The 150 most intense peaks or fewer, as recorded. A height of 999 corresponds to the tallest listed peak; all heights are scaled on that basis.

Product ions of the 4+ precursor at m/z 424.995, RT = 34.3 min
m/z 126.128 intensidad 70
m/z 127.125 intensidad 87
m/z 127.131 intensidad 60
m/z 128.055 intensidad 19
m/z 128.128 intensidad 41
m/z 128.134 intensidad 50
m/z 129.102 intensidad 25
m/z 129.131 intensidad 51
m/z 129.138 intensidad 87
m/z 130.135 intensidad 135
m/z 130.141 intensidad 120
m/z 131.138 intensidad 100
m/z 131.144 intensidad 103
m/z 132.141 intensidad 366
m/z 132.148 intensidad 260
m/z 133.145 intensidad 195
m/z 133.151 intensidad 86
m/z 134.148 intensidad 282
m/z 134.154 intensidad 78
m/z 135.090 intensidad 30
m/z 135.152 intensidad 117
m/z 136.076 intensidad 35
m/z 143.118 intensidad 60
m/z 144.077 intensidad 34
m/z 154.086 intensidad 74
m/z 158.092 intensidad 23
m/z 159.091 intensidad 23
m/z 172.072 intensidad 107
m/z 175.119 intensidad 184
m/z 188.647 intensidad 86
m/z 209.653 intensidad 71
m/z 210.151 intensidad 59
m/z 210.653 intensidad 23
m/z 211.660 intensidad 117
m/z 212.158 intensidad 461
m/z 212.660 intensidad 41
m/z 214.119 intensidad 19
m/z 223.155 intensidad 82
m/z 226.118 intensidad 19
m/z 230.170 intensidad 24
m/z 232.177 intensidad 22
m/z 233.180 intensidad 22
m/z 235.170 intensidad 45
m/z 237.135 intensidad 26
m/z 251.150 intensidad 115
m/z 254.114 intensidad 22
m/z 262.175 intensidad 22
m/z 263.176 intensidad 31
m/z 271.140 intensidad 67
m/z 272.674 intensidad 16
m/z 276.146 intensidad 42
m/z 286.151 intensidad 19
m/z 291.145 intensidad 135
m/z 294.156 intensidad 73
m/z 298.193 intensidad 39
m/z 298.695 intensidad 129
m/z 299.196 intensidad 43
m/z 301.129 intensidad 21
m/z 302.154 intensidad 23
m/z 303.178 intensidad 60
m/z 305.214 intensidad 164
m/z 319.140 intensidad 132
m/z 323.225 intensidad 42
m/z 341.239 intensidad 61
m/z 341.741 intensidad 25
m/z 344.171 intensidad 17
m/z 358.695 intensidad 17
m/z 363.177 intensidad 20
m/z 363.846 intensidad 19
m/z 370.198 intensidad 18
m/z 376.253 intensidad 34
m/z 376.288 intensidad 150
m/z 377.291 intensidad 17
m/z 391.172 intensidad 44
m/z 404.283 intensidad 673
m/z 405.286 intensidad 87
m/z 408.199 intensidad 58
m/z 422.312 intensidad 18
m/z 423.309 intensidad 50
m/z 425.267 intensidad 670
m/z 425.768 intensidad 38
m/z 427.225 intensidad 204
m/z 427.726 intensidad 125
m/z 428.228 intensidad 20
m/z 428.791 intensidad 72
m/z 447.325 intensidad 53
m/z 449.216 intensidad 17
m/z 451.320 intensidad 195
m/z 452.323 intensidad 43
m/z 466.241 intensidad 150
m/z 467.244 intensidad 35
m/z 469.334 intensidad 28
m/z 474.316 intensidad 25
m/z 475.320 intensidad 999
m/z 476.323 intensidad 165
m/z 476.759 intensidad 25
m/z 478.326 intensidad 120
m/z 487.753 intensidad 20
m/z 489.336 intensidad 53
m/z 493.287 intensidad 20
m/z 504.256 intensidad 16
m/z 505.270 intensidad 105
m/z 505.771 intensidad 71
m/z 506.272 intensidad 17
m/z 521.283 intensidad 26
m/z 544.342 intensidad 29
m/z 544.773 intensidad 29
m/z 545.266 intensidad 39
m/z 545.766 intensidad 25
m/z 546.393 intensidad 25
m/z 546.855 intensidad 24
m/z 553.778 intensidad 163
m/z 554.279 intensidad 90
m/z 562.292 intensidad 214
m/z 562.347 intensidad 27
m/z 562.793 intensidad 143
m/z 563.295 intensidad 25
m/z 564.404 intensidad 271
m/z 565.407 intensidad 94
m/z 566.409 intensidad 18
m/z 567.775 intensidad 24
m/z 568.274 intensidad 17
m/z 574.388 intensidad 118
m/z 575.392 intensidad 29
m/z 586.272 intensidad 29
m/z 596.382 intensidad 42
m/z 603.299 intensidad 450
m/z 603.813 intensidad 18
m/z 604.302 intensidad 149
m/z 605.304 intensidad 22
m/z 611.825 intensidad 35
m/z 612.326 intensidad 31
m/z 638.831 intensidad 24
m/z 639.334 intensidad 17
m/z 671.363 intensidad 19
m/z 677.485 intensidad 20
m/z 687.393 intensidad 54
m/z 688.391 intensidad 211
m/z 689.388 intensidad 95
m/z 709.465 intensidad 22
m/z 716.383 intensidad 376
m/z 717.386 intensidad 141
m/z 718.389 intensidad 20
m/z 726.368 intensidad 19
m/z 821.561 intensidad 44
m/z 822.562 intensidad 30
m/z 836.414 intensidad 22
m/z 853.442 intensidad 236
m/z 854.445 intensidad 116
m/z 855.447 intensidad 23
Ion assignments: y1 = 175.119, y2 = 303.178, y3 = 466.241, y4 = 603.299, y4^2 = 302.154, y5 = 716.383, y5^2 = 358.695, y6 = 853.442, y6^2 = 427.225, y7^2 = 476.759, y8^2 = 505.270, y9^2 = 562.292, y10^2 = 611.825, b1 = 404.283, b2 = 475.320, b3 = 574.388, y1-NH3 = 158.092, y2-NH3 = 286.151, y3-NH3 = 449.216, y4-NH3 = 586.272, y6-NH3 = 836.414, y9-NH3^2 = 553.778, y11-NH3^2 = 638.831, a1 = 376.288, a2 = 447.325, a3 = 546.393, internal-NG-CO = 144.077, internal-NG = 172.072, internal-VN = 214.119, internal-HL-CO = 223.155, internal-VH = 237.135, internal-HL = 251.150, internal-VNG = 271.140, internal-GVH = 294.156, internal-HY = 301.129, internal-NGVH = 408.199, imm(Y) = 136.076, intact tag = 305.214, reporter = 126.128, reporter = 127.125, reporter = 127.131, reporter = 128.128, reporter = 128.134, reporter = 129.131, reporter = 129.138, reporter = 130.135, reporter = 130.141, reporter = 131.138, reporter = 131.144, reporter = 132.141, reporter = 132.148, reporter = 133.145, reporter = 133.151, reporter = 134.148, reporter = 134.154, reporter = 135.152, a1 M+1 = 377.291, b1 M+1 = 405.286, y6^2 M+1 = 427.726, y6^2 M+2 = 428.228, y3 M+1 = 467.244, b2 M+1 = 476.323, y8^2 M+1 = 505.771, y8^2 M+2 = 506.272, y9-NH3^2 M+1 = 554.279, y9^2 M+1 = 562.793, y9^2 M+2 = 563.295, b3 M+1 = 575.392, y4 M+1 = 604.302, y4 M+2 = 605.304, y10^2 M+1 = 612.326, y11-NH3^2 M+1 = 639.334, y5 M+1 = 717.386, y5 M+2 = 718.389, y6 M+1 = 854.445, y6 M+2 = 855.447
Best hit: (tmtpro)-VAVNGVHLHYQR - 0.99
Mods: a TMTpro tag on the N-terminus | Molecular formula: C70[13C]7H122N22[15N]2O19 | Theoretical neutral mass: 1695.9494 Da | Share of listed intensity explained: 65% | Bonds covered: 11 of 11 | Protein match: Serine hydrolase BPHL (Bphl, Q8R164) | Order not fixed by the main ion series: none

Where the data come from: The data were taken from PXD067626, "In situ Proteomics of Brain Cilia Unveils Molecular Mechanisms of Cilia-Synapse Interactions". Sample: Mus musculus. Proteins were cut into peptides with trypsin. Fragmentation used: HCD.